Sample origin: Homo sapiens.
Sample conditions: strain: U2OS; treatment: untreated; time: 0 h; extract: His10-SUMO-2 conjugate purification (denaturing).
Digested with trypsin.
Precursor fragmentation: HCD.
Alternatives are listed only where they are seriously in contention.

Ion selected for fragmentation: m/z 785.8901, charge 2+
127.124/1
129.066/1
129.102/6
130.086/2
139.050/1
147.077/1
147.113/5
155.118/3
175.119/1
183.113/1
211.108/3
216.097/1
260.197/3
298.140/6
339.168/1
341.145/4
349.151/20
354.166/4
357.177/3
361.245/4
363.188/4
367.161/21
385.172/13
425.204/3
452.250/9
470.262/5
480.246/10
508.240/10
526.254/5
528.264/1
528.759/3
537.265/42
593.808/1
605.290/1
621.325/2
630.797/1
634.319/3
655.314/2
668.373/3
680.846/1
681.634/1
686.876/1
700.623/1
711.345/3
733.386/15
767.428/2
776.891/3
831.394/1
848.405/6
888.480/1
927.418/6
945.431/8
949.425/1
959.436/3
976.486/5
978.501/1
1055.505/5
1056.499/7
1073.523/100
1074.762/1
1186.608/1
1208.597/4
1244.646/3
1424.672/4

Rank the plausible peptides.
[-17.0265]-QVSSIPQDVRDSEK, probability 0.99

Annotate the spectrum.
1073.523  y9
537.265  y9++
367.161  b4-H2O
733.386  y6
385.172  b4
480.246  b5-H2O
1056.499  y9-NH3
298.140  b3
848.405  y7
129.102  y1-H2O
1055.505  y9-H2O
147.113  y1
341.145  internal-PQD
363.188  y3
1208.597  b11
1424.672  b13
959.436  y8-NH3
211.108  b2
776.891  p-H2O++
357.177  a4
711.345  internal-PQDVRD
528.759  y9-NH3++
634.319  y5
130.086  y1-NH3
593.808  y10++
183.113  a2
680.846  y12++
1186.608  y10
528.264  y9-H2O++
831.394  y7-NH3

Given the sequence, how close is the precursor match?
The deviation from the calculated m/z of 785.8890 is +1.4 ppm.

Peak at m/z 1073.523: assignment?
The ion y9 gives the peak at m/z 1073.523; it corresponds to the last 9 residues (PQDVRDSEK), charge 1+.

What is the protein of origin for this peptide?
Zinc finger protein 518A (ZNF518A, Q6AHZ1), residues 864 to 877.

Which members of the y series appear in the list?
y1, y3, y5, y6, y7, y9, y10 and y12.